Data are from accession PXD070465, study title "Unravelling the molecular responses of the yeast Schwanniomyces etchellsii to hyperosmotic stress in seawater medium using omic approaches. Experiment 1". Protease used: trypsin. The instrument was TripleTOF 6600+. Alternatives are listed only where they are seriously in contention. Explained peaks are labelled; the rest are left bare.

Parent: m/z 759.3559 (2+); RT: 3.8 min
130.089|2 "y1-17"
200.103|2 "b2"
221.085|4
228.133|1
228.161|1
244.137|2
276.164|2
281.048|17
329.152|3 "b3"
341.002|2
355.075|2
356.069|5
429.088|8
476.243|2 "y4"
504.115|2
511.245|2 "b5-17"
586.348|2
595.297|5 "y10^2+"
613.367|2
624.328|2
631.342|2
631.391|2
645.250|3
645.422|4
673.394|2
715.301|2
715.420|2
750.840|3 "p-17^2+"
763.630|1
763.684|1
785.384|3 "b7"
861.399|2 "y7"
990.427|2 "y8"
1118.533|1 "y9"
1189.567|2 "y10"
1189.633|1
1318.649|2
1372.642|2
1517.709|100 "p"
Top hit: AQEAKEQQEAEEK (confidence 90%)
Calculated mass: 1516.7005 Da | Cleavages seen: 7 of 12 | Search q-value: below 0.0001 | Observed mass: 1516.697 Da